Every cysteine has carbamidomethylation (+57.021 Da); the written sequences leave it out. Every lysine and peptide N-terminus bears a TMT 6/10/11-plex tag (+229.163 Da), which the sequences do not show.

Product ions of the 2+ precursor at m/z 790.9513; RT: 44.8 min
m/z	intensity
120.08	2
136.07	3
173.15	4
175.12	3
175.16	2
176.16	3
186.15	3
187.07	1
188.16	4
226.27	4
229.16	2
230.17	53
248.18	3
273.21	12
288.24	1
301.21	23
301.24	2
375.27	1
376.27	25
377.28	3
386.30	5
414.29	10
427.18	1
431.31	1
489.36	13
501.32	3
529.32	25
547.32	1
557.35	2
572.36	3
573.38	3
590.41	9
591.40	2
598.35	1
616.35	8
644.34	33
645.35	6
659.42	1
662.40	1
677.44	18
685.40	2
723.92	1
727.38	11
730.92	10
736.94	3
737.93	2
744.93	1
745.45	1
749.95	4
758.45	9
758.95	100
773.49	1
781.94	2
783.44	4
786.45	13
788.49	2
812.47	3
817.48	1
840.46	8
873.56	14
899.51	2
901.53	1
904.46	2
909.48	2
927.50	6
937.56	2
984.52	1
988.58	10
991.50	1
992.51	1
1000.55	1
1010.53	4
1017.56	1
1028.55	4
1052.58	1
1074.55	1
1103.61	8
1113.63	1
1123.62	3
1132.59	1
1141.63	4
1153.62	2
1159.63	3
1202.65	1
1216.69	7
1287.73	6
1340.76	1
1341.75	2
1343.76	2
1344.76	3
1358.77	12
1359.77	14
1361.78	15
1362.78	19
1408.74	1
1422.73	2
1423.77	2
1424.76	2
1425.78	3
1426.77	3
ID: ALDDM[Oxidation]ISTLK, probability 0.99
Monoisotopic mass: 1579.8897 Da; Precursor error: -1.0 ppm; Bond coverage: 8 of 9; Order not fixed by the main ion series: M5-I6
Matched peaks:
whole tag	230.17
a1	273.21
b1	301.21
y1	376.27
a2	386.30
b2	414.29
y2	489.36
a3	501.32
b3	529.32
y3-NH3	573.38
y3	590.41
a4	616.35
b4	644.34
y4-H2O	659.42
y4	677.44
b5-CH4SO	727.38
prec-CH4SO²⁺	758.95
y5-NH3	773.49
prec-H2O²⁺	781.94
b6-CH4SO	840.46
y6-CH4SO	873.56
b6	904.46
b7-CH4SO	927.50
y6	937.56
y7-CH4SO	988.58
b7	991.50
b7 iso1	992.51
b8-CH4SO	1028.55
y7	1052.58
y8-CH4SO	1103.61
b9-CH4SO	1141.63
y9-CH4SO	1216.69

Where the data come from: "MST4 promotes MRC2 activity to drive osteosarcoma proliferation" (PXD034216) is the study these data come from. Sample origin: Homo sapiens. Sample conditions: strain: SaOS-2; material: osteosarcoma cells; tmt mix: MST4 overexpression and empty vector control, three replicates each. The protein sample was treated with trypsin for digestion. Instrument used: Orbitrap Fusion. Fragmentation used: HCD.